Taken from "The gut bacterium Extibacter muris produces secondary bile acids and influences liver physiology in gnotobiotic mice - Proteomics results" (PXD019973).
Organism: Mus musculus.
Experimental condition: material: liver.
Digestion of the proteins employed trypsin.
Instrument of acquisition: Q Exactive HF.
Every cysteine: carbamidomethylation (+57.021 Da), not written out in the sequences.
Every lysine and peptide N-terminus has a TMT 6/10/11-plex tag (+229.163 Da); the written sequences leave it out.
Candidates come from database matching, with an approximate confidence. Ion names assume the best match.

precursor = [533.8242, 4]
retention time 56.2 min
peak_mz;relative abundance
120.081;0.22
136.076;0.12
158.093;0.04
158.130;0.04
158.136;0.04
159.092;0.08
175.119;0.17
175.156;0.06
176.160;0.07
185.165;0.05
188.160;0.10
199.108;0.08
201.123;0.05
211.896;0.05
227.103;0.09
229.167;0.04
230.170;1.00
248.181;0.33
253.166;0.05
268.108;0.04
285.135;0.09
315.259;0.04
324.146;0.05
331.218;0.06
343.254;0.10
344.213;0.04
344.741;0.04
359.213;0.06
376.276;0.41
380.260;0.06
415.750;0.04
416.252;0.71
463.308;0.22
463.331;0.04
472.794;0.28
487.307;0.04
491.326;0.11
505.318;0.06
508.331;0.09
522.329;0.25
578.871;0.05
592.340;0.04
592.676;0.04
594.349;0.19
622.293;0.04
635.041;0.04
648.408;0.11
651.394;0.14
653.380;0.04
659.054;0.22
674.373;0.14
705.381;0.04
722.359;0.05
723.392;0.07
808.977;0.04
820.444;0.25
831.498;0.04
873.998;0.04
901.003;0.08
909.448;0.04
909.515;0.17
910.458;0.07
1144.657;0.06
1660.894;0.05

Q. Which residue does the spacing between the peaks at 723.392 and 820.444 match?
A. The residue matching the gap of 97.052 is proline (P), residue mass 97.053.

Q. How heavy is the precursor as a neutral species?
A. By the relation M = (m/z − 1.00728) × 4, M is 2131.268 Da.

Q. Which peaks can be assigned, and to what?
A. 376.276 [y1] | 463.308 [y2] | 594.349 [y3] | 723.392 [y4] | 820.444 [y5] | 651.394 [y9(2+)] | 359.213 [b1] | 831.498 [b3] | 416.252 [b3(2+)] | 472.794 [b4(2+)] | 522.329 [b5(2+)] | 578.871 [b6(2+)] | 705.381 [y4-H2O] | 648.408 [b7-NH3(2+)] | 331.218 [a1] | 230.170 [whole tag]

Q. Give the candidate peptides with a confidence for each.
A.
1. EKDIVLRPEMSK (0.99)